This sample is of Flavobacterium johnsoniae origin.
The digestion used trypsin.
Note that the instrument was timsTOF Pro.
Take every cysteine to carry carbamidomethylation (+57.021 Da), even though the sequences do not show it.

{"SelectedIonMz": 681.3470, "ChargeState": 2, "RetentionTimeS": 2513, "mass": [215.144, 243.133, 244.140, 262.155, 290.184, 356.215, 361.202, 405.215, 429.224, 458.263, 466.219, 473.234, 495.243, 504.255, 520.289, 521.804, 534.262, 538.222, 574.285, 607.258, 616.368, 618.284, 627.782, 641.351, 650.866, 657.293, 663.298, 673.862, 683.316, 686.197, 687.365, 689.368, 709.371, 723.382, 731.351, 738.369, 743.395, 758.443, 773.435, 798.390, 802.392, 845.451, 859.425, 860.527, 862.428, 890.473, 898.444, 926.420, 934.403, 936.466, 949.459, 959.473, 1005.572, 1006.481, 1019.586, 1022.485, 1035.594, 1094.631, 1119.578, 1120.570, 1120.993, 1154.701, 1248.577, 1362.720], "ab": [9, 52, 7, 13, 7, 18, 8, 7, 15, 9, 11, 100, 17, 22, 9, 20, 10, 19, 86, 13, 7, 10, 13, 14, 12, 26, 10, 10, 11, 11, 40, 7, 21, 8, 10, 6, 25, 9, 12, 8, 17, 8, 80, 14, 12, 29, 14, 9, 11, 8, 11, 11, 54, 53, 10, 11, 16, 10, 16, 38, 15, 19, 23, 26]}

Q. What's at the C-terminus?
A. Lysine, i.e. K.

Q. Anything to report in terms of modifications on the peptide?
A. No.

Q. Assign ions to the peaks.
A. y(4) = 473.23, y(5) = 574.29, y(6) = 687.37, y(7) = 802.39, y(9) = 1006.48, b(2) = 243.13, b(3) = 356.22

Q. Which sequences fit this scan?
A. IEIFGDLTPNDK, confident, 99%

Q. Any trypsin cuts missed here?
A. Zero.

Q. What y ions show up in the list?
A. y4, y5, y6, y7 and y9.

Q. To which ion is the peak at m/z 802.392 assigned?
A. The ion at m/z 802.392 is y(7), corresponding to the last 7 residues (DLTPNDK), charge 1+.

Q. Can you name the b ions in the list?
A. b2 and b3.